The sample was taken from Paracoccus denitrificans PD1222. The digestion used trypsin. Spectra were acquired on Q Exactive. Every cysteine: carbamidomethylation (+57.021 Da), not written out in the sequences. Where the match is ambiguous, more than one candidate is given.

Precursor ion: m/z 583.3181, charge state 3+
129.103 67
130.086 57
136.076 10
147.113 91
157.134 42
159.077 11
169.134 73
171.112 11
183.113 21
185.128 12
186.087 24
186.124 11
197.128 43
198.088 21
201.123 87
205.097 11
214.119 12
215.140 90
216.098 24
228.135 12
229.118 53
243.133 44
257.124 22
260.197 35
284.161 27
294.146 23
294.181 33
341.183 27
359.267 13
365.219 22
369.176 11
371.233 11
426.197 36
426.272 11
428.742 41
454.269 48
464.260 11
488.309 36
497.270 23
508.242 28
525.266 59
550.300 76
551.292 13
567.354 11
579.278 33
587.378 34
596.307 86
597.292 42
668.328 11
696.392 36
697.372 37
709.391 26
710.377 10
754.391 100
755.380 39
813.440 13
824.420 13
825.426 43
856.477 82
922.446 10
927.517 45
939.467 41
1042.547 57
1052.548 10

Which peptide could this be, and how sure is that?
IEPVSGLLNAGFGQAFK
Confidence in the match: 0.99

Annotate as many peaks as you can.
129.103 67 y1-H2O
130.086 57 y1-NH3
136.076 10 ?
147.113 91 y1
157.134 42 ?
159.077 11 ?
169.134 73 ?
171.112 11 ?
183.113 21 y3^2
185.128 12 ?
186.087 24 ?
186.124 11 ?
197.128 43 ?
198.088 21 ?
201.123 87 ?
205.097 11 ?
214.119 12 ?
215.140 90 a2
216.098 24 ?
228.135 12 ?
229.118 53 ?
243.133 44 b2
257.124 22 int GQA
260.197 35 ?
284.161 27 int PVS
294.146 23 ?
294.181 33 y2
341.183 27 int PVSG
359.267 13 ?
365.219 22 y3
369.176 11 ?
371.233 11 ?
426.197 36 ?
426.272 11 ?
428.742 41 ?
454.269 48 int PVSGL
464.260 11 ?
488.309 36 ?
497.270 23 ?
508.242 28 ?
525.266 59 ?
550.300 76 y5
551.292 13 ?
567.354 11 int PVSGLL
579.278 33 ?
587.378 34 ?
596.307 86 ?
597.292 42 ?
668.328 11 ?
696.392 36 b7
697.372 37 y6
709.391 26 ?
710.377 10 ?
754.391 100 y7
755.380 39 ?
813.440 13 ?
824.420 13 ?
825.426 43 y8
856.477 82 ?
922.446 10 y9-NH3
927.517 45 ?
939.467 41 y9
1042.547 57 ?
1052.548 10 y10

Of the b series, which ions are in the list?
b2 and b7.

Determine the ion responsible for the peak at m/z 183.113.
At m/z 183.113: y3^2, corresponding to the last 3 residues (AFK), charge 2+.